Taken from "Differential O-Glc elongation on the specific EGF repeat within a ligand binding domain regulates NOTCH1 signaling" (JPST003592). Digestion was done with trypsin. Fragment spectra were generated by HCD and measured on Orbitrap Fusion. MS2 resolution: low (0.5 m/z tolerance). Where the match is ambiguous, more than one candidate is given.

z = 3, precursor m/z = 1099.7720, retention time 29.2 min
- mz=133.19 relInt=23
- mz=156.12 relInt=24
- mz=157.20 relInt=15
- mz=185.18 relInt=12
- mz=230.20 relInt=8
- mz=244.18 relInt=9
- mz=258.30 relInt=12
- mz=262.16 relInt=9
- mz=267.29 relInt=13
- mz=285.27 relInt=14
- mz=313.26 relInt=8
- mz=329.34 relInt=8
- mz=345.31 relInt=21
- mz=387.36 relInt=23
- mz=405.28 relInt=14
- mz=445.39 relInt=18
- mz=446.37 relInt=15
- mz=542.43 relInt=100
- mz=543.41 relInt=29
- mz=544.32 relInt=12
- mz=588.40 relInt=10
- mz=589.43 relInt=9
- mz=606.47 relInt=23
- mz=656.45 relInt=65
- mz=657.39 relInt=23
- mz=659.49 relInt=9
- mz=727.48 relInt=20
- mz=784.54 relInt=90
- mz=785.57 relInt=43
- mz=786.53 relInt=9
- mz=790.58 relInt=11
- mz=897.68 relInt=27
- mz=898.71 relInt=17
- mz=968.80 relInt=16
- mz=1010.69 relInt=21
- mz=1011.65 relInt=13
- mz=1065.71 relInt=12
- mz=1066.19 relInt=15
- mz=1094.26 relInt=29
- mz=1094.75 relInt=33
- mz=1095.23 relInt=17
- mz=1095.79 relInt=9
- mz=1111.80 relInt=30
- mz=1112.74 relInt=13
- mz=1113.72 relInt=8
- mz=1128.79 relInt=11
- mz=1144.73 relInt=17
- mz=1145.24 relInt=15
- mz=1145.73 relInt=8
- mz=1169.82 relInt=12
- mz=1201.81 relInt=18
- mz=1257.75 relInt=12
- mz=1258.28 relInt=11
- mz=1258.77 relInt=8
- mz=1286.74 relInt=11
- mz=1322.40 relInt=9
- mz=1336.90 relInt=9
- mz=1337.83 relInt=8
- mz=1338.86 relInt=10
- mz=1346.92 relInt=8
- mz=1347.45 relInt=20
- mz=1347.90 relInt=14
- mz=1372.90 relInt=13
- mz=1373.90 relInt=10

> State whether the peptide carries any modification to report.
Yes, specifically carbamidomethylation on C3, carbamidomethylation on C5, carbamidomethylation on C14, carbamidomethylation on C21 and carbamidomethylation on C28.

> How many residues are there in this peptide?
30 residues.

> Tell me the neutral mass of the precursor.
The expression (m/z − 1.00728) × 3 evaluates to 3296.294 Da.

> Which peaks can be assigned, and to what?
[(285.27, "y2 +EH"), (445.39, "y3 +C(+57.02)"), (542.43, "y4 +P"), (656.45, "y5 +N"), (727.48, "y6 +A"), (784.54, "y7 +G"), (897.68, "y8 +L"), (1128.79, "y10 +C(+57.02)A"), (1257.75, "y11 +E"), (1065.71, "y19^2+"), (1144.73, "y21^2+ +TG"), (1346.92, "y25^2+"), (345.31, "b3 +AIC(+57.02)"), (606.47, "b5 +TC(+57.02)"), (790.58, "b7 +PS"), (1010.69, "b9 +GY"), (1111.80, "b10 +T"), (1336.90, "b13 +GPA"), (267.29, "y2-H2O"), (588.40, "b5-H2O"), (543.41, "y4 13C"), (657.39, "y5 13C"), (785.57, "y7 13C"), (898.71, "y8 13C"), (1011.65, "b9 13C"), (1112.74, "b10 13C"), (1337.83, "b13 13C")]

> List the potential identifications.
  AIC(+57.02)TC(+57.02)PSGYTGPAC(+57.02)SQDVDEC(+57.02)ALGANPC(+57.02)EH [99%]